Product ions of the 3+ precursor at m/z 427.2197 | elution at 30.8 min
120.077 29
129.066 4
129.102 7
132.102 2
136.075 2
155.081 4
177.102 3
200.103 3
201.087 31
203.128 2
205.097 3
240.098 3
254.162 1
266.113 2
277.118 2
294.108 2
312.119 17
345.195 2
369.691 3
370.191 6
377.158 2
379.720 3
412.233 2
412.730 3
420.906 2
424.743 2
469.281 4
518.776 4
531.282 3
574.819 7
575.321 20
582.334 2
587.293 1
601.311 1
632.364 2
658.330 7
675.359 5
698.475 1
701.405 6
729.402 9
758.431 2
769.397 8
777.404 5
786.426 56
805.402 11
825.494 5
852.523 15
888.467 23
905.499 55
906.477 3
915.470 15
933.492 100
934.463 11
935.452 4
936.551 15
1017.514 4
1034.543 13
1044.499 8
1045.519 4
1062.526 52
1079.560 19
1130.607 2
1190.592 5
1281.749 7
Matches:
1) KPREAFGFEQA | 0.99
Modified residues: none
Formula: C58H86N16O17
Mass error: +1.2 ppm
Cleavages seen: 6 of 10
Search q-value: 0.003
Protein: Lysine-specific demethylase 5A (KDM5A, P29375)
Taxon: Homo sapiens
Order taken from the database: K1-A5
Assignments:
582.334: b5+
729.402: b6+
786.426: b7+
933.492: b8+
1062.526: b9+
1190.592: b10+
200.103: y2-H2O+
201.087: y2-NH3+
769.397: b7-NH3+
587.293: b10-NH3++
701.405: a6+
758.431: a7+
905.499: a8+
1034.543: a9+
177.102: internal FG-CO
205.097: internal FG
254.162: internal PR
277.118: internal FE
601.311: internal PREAF
658.330: internal PREAFG

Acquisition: Taxon: Homo sapiens. Recorded for this sample: strain: C1R.B*07:02; material: B-lymphoblastoid cells; genotype: transfected with HLA-B*07:02; treatment: uninfected; extract: HLA class I peptides immunopurified with W6/32 antibody; fraction: pool 6. No protease digestion was performed before the peptides were measured. Acquisition instrument: Q Exactive.